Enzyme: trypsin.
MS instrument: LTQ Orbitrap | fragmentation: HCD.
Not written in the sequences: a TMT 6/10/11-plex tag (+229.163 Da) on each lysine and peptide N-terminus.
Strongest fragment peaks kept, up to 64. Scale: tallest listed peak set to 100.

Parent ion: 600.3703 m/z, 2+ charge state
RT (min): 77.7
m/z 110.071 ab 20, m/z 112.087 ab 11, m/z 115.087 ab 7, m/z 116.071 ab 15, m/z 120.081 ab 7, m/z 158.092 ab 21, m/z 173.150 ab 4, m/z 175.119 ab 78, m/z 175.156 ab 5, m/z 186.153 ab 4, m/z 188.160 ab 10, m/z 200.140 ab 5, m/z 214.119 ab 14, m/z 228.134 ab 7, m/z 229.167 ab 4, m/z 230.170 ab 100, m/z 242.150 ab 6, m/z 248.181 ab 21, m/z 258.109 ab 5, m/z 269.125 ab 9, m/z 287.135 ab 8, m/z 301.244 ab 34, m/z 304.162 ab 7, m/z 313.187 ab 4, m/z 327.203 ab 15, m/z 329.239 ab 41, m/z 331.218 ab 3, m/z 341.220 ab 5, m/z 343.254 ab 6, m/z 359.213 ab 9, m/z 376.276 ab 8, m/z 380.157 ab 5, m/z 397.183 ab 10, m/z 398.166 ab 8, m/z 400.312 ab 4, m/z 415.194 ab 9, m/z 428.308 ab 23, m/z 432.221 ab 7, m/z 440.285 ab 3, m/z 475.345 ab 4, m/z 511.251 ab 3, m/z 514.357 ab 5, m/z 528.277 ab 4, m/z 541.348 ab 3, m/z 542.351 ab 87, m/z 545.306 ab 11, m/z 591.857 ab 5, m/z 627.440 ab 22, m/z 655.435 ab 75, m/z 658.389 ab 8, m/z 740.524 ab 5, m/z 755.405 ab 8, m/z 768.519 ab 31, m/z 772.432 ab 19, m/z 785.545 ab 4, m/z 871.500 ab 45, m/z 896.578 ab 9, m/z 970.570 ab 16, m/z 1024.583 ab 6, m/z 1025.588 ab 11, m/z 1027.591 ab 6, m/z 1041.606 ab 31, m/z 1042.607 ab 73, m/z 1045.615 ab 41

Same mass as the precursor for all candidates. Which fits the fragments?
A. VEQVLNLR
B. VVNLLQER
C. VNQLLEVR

Option B. Matches among the b and y ions: 3 for A, 13 for B and 3 for C.

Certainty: 99%
Fragment matches:
- 230.170: cleaved tag
- 542.351: b3
- 175.119: y1
- 655.435: b4
- 871.500: y7
- 329.239: b1
- 301.244: a1
- 768.519: b5
- 428.308: b2
- 627.440: a4
- 158.092: y1-NH3
- 772.432: y6
- 327.203: int. VNL
- 214.119: int. VN
- 112.087: R-NH3 immonium
- 545.306: y4
- 896.578: b6
- 415.194: y3-NH3
- 658.389: y5
- 755.405: y6-NH3
- 287.135: y2-NH3
- 304.162: y2
- 432.221: y3
- 228.134: int. NL
- 242.150: int. LQ
- 740.524: a5
- 341.220: int. NLL
- 258.109: int. QE
- 200.140: int. NL-CO
- 514.357: a3
- 591.857: precursor-NH3²⁺
- 528.277: y4-NH3
- 400.312: a2
- 440.285: int. VNLL